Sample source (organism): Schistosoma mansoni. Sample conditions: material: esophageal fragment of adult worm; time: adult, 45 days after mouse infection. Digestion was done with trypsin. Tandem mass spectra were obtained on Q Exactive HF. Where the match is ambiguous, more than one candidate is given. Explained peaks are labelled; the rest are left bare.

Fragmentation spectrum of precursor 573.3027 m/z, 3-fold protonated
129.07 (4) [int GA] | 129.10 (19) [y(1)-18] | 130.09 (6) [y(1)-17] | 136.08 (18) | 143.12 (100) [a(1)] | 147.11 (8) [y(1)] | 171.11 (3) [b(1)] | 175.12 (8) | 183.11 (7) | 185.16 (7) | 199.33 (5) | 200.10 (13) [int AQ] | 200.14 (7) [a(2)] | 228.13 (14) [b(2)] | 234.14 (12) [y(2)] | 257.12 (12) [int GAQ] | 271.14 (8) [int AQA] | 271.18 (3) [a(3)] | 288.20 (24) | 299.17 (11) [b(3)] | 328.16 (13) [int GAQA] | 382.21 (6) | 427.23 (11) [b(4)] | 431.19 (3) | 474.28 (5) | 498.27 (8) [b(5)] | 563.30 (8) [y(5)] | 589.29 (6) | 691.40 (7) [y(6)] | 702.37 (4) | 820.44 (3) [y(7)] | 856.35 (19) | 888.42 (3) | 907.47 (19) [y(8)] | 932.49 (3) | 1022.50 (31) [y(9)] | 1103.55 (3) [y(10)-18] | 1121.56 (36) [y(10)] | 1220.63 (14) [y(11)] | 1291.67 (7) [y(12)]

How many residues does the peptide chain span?
Its length is 16 residues.

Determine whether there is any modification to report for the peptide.
Yes, specifically carbamidomethylation on the N-terminus.

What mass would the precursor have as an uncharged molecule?
That works out to 1716.886 Da: (m/z − 1.00728) × 3.

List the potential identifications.
[+57.0215]-IGAQAVVDSEKSEISK
Probability correct: 0.85